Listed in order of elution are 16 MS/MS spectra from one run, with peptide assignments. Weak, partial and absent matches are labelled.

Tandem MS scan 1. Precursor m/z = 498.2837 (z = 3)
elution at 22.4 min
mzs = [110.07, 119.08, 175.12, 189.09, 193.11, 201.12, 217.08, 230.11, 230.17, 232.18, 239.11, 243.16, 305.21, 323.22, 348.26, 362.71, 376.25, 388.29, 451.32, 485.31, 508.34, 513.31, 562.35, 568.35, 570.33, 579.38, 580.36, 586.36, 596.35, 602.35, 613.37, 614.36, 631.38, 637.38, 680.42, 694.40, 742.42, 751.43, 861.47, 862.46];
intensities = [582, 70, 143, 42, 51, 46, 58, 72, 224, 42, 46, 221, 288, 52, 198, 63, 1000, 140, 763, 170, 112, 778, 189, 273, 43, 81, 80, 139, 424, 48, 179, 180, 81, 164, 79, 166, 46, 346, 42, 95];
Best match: [+304.2071]-AHTQGGGEK[+304.2071] [0.99]
Modified residues: a TMTpro tag on the N-terminus and a TMTpro tag on K9
Protein's organism: Mus musculus
Residues whose order the peaks leave open: none
Labelled peaks: b1 (376.25), b2 (513.31), y1 (451.32), immonium H (110.07), b3-H2O (596.35), y5 (751.43), tag ion (305.21), a1 (348.26), y2-H2O (562.35), b3 (614.36), a2 (485.31), y4 (694.40), y3 (637.38), a3 (586.36), y6-NH3 (862.46), y2 (580.36), internal TQ (230.11), b4-H2O++ (362.71), internal HT (239.11), b4 (742.42), y6-H2O (861.47)

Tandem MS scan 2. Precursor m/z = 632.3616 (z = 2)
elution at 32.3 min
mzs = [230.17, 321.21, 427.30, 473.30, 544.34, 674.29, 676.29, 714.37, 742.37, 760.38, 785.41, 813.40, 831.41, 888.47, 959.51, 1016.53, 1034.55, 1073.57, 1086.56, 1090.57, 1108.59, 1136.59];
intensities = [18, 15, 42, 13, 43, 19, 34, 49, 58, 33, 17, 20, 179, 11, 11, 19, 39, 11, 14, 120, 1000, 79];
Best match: [+304.2071]-AASAEGK[+304.2071] plus a sodium ion in place of a proton (+21.982 Da), site not determined [0.40]; another sequence or form [0.60]
Labelled peaks: b6 (813.40), a6 (785.41), y6 (888.47)

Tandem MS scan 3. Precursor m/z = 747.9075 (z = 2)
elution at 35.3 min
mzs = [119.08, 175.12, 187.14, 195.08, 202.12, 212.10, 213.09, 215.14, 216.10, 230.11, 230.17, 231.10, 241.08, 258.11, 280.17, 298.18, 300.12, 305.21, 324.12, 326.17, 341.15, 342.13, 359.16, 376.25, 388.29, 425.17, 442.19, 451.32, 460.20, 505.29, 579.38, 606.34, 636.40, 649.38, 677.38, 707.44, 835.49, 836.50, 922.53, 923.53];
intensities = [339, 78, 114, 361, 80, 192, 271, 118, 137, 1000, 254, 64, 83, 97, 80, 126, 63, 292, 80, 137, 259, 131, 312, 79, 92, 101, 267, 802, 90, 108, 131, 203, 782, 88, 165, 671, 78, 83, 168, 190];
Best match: TQETLSQAGQK[+304.2071] [0.99]
Modified residues: a TMTpro tag on K11
Protein's organism: Mus musculus
Residues whose order the peaks leave open: T1-Q2
Labelled peaks: b2 (230.11), y1 (451.32), y3 (636.40), y4 (707.44), b3 (359.16), tag ion (305.21), b2-NH3 (213.09), b4-H2O (442.19), b3-H2O (341.15), b2-H2O (212.10), y6 iso1 (923.53), y6 (922.53), internal SQ (216.10), b3-NH3 (342.13), y2 (579.38), internal TL (215.14), internal TL-CO (187.14), internal QE (258.11), b4 (460.20), y5 iso1 (836.50), a2 (202.12), y5 (835.49), internal ET (231.10)

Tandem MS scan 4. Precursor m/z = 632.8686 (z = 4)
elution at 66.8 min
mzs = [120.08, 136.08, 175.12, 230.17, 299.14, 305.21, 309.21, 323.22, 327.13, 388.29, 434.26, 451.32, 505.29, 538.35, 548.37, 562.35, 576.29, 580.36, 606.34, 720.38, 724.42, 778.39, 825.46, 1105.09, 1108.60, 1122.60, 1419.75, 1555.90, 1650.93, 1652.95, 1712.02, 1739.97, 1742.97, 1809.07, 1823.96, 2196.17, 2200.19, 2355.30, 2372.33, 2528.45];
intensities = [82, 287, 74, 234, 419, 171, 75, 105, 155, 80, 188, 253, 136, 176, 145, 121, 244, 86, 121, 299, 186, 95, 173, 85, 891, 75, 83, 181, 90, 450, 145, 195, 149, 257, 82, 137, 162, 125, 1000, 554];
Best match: [+304.2071]-EATNPPIIQEEK[+304.2071]PK[+304.2071], carrying a sodium ion in place of a proton (+21.982 Da) at an undetermined site [0.90]
Protein's organism: Mus musculus
Labelled peaks: prec (2528.45), b4 (720.38), y10 (1809.07), y1 (451.32), b1 (434.26), tag ion (305.21), y2 (548.37), y9 (1712.02), b2 (505.29), b3 (606.34), b10 (1419.75)

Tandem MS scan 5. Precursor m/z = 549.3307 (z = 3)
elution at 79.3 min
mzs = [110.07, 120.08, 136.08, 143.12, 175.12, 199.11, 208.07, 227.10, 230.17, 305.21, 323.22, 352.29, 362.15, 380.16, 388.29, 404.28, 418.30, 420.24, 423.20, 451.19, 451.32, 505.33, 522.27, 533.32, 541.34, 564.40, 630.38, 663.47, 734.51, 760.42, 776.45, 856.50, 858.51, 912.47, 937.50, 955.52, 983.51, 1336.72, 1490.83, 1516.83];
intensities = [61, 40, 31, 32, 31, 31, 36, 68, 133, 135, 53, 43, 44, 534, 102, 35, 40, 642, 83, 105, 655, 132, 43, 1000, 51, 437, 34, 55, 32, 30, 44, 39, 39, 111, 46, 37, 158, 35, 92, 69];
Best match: [+304.2071]-DLPEH[+15.9949]AVLK[+304.2071] [0.65]; [+304.2071]-DLP[+15.9949]EHAVLK[+304.2071] [0.05]; another sequence or form [0.30]
Too few site-determining ions to place the modification firmly.
Labelled peaks, taking the likeliest candidate: b2 (533.32), y1 (451.32), b1 (420.24), internal PEH[+15.9949] (380.16), y2 (564.40), b6 (983.51), tag ion (305.21), a2 (505.33), b5 (912.47), internal PEH[+15.9949]A (451.19), internal PE (227.10), immonium H (110.07), y3 (663.47), internal PEH[+15.9949]-H2O (362.15), a6 (955.52), b3 (630.38), y4 (734.51), internal PE-CO (199.11)

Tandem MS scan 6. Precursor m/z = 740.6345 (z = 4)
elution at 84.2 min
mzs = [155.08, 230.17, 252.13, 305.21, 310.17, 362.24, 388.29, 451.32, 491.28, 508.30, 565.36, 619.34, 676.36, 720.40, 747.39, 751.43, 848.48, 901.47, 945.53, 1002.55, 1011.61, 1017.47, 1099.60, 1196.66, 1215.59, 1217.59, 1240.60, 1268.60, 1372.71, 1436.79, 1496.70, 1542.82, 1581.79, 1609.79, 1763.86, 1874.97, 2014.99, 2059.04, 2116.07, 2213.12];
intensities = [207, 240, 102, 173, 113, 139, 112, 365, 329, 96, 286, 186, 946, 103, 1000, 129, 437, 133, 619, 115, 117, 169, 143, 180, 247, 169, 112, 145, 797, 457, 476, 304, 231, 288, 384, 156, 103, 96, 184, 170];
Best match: none found

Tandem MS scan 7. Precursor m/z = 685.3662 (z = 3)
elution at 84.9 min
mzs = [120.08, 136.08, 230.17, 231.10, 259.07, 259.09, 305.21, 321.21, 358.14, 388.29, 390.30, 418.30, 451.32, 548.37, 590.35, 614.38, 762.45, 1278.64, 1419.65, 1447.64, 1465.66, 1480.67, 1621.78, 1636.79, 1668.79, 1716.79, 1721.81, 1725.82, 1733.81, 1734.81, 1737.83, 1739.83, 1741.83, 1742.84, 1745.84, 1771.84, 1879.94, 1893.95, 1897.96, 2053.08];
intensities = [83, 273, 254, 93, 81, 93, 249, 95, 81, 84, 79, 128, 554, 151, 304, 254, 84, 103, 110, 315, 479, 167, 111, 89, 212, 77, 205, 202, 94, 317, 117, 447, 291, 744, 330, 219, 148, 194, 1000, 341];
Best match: not identified

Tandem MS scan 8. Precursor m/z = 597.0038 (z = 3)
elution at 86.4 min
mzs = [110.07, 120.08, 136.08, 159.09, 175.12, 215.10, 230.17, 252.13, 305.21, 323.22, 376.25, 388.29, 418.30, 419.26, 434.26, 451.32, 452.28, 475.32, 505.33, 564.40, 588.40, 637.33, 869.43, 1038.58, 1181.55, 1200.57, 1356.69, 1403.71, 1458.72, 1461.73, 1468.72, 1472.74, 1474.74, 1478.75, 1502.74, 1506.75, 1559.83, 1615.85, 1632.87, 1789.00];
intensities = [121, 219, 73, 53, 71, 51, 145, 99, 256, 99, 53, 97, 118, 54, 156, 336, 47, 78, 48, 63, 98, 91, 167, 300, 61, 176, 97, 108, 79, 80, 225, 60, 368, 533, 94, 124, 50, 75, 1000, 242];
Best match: unidentified

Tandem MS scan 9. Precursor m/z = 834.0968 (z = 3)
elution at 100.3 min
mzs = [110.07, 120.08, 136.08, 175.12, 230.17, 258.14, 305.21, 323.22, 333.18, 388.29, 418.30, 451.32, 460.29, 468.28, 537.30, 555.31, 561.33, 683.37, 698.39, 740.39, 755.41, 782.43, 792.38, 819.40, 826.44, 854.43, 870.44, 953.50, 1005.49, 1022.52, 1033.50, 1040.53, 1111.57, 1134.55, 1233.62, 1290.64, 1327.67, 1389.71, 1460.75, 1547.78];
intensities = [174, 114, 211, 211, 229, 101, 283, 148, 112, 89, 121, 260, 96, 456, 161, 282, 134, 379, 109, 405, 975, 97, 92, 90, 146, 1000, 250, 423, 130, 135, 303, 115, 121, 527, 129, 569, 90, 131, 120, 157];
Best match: [+304.2071]-LHSWSMSRNGSESALQIHR [0.15]; [+304.2071]-QQLTM[+15.9949]PSALDADRLFRC[+57.0215]R isolated at M+2 [0.10]; [+304.2071]-QQ[+0.9840]LTM[+15.9949]PSALDADRLFRC[+57.0215]R isolated at M+1 [0.05]; [+304.2071]-Q[+0.9840]QLTM[+15.9949]PSALDADRLFRC[+57.0215]R isolated at M+1 [0.05]; another sequence or form [0.65]
Labelled peaks, taking the likeliest candidate: y8 (953.50), y18-NH3++ (1033.50), tag ion (305.21), y1 (175.12), immonium H (110.07), b11 (1547.78), y9-H2O (1022.52), b1 (418.30), b10 (1460.75), y9 (1040.53)

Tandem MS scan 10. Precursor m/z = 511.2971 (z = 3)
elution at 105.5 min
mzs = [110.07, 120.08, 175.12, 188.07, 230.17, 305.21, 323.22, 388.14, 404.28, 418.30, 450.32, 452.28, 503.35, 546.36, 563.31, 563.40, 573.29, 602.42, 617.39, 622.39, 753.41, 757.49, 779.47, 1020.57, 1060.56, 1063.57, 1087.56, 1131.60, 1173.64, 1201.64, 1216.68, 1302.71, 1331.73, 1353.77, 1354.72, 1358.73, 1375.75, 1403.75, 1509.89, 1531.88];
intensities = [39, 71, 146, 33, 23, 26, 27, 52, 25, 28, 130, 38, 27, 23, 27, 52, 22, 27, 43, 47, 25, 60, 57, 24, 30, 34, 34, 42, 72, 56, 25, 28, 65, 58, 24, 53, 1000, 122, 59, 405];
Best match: [+304.2071]-FATEAAITILR with a sodium ion in place of a proton (+21.982 Da) (unlocalised) [0.40]; another sequence or form [0.60]
Labelled peaks: prec (1531.88), y1 (175.12), immonium F (120.08), y7 (757.49), b8 (1131.60), b1 (452.28), y10-NH3 (1063.57), tag ion (305.21)

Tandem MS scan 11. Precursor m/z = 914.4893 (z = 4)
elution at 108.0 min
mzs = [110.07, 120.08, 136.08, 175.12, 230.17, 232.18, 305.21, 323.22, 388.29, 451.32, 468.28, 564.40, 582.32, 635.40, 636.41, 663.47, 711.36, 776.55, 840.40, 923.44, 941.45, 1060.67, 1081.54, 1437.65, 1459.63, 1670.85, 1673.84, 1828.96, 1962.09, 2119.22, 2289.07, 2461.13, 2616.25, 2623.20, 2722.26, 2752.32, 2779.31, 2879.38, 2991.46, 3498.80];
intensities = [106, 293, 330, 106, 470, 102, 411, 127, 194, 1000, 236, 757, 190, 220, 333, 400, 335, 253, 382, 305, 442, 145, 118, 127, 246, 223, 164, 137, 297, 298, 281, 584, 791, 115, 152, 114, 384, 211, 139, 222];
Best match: [+304.2071]-YNEETFGYEVPVK[+304.2071]EEGDYVLVLK[+304.2071] + a sodium ion in place of a proton (+21.982 Da) (site open) [0.90]
Protein's organism: Mus musculus
Labelled peaks: y1 (451.32), y2 (564.40), b5 (941.45), tag ion (305.21), y3 (663.47), b4 (840.40), b3 (711.36), immonium Y (136.08), b5-H2O (923.44), y13 (2119.22), immonium F (120.08), y4 (776.55), b1 (468.28), b19 (2879.38), b2 (582.32), b9 (1437.65)

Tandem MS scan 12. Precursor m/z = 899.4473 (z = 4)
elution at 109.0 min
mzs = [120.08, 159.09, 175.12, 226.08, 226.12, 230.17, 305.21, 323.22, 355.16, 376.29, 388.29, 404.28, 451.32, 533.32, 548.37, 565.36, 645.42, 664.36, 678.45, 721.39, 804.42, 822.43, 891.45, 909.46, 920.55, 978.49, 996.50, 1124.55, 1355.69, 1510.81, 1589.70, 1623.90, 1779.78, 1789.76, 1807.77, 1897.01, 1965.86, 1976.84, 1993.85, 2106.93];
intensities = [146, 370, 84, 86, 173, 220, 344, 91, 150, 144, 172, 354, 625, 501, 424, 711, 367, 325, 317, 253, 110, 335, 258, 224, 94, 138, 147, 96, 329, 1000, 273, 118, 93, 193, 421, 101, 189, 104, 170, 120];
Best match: [+304.2071]-VEMGTSSQNDVDMSWIPQETLNQINK[+304.2071] and a sodium ion in place of a proton (+21.982 Da), position not fixed by the fragments [0.90]
Protein's organism: Mus musculus
Labelled peaks: y2 (565.36), y1 (451.32), b2 (533.32), b14 (1807.77), immonium W (159.09), b1 (404.28), tag ion (305.21), b5 (822.43), b3 (664.36), y3 (678.45), b12 (1589.70), b6-H2O (891.45), b4 (721.39), b6 (909.46), b14-H2O (1789.76), a15 (1965.86), internal PQ (226.12), b15 (1993.85), internal PQE (355.16), b7 (996.50), a1 (376.29), b7-H2O (978.49), b16 (2106.93), b5-H2O (804.42), b15-NH3 (1976.84), b8 (1124.55), y5 (920.55), a14 (1779.78)

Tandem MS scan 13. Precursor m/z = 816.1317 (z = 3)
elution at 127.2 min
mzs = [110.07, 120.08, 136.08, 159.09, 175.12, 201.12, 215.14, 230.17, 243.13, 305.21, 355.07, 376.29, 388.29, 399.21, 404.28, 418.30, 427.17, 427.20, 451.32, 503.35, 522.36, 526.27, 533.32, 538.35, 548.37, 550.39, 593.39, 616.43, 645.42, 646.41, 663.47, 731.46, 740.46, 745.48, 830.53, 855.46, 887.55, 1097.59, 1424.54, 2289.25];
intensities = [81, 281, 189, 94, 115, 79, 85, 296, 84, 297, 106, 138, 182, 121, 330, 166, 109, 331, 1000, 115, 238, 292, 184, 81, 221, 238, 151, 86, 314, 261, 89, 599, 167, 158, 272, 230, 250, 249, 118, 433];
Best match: [+304.2071]-VVLDVGSGTGILC[+57.0215]MFAAK[+304.2071] [0.85]; another sequence or form [0.15]
Modified residues: a TMTpro tag on the N-terminus, carbamidomethylation on C13 and a TMTpro tag on K18
Residues whose order the peaks leave open: S7-M14
Labelled peaks: y1 (451.32), b4 (731.46), b1 (404.28), tag ion (305.21), immonium F (120.08), b5 (830.53), b6 (887.55), y2 (522.36), y4 (740.46), y3 (593.39), a1 (376.29), b2 (503.35), b3 (616.43)

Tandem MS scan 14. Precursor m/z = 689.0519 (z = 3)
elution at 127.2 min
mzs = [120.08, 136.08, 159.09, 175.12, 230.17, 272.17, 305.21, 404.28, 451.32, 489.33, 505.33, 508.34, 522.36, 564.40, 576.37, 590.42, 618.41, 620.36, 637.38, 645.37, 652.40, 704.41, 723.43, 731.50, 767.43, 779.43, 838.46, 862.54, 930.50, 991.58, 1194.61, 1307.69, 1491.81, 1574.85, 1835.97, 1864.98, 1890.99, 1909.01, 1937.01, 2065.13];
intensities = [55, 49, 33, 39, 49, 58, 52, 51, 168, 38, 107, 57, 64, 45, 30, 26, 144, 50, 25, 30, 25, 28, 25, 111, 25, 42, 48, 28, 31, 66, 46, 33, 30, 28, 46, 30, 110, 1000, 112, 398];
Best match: [+304.2071]-WVGGPEIELIAIATGGR with a sodium ion in place of a proton (+21.982 Da) (unlocalised) [0.40]; another sequence or form [0.60]
Labelled peaks: prec (2065.13), tag ion (305.21), b8 (1194.61), y1 (175.12), immonium W (159.09), b9 (1307.69), b6 (930.50), b11 (1491.81), y7 (645.37), b4 (704.41), y16 (1574.85)

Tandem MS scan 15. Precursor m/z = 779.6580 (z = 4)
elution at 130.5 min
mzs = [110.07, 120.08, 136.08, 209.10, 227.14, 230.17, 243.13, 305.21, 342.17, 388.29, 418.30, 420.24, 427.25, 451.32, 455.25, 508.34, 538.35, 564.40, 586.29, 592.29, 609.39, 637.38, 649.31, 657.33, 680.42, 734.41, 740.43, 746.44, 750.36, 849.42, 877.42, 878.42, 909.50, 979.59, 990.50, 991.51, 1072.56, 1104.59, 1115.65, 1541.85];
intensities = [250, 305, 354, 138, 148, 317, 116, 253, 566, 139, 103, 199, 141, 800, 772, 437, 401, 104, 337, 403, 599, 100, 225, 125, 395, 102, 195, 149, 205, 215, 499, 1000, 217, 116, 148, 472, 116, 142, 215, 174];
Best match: [+304.2071]-DGN[+0.9840]GEVLLEEFSEYIHAQVATGK[+304.2071] [0.90]
Modified residues: a TMTpro tag on the N-terminus, deamidation on N3 and a TMTpro tag on K23
Protein's organism: Mus musculus
Residues whose order the peaks leave open: G2-N3, E5-V6, L8-I15, H16-V19
Labelled peaks: y1 (451.32), y3 (609.39), b6 (877.42), y2 (508.34), b3 (592.29), y4 (680.42), immonium Y (136.08), immonium F (120.08), tag ion (305.21), immonium H (110.07), b4 (649.31), a6 (849.42), y8 (1115.65), b1 (420.24), b7 (990.50), internal HA (209.10), internal LE (243.13)

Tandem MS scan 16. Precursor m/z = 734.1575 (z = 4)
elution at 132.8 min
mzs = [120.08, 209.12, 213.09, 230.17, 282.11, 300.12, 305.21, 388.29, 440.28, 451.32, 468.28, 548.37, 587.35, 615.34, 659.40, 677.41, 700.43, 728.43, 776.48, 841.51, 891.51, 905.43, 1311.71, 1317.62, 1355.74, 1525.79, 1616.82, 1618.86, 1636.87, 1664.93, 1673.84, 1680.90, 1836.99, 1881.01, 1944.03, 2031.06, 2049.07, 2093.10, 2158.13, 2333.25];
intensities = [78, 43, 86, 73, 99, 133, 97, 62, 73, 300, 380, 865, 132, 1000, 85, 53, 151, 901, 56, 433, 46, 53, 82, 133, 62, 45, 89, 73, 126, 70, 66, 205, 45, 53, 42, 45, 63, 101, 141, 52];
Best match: [+304.2071]-YFILPDSLPLDTLLVDVEPK[+304.2071] and a calcium ion in place of two protons (+37.947 Da), position not fixed by the fragments [0.90]
Protein's organism: Mus musculus
Labelled peaks: b2 (615.34), b3 (728.43), y2 (548.37), b4 (841.51), b1 (468.28), y1 (451.32), y12 (1680.90), a3 (700.43), b16 (2158.13), internal PDS (300.12), a2 (587.35), y16 (2093.10), internal PDS-H2O (282.11), tag ion (305.21), b11 (1616.82), internal PD (213.09), y9++ (659.40), immonium F (120.08), a1 (440.28), y4 (776.48), y14 (1881.01), y3 (677.41), y5 (891.51), b14 (1944.03)

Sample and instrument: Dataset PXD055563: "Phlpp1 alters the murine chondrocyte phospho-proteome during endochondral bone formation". Sampled organism(s): Mus musculus. Sample conditions: material: chondrocytes; extract: total protein (unenriched); fraction: 01. Peptides were produced with trypsin as the protease. Recorded on Orbitrap Fusion Lumos.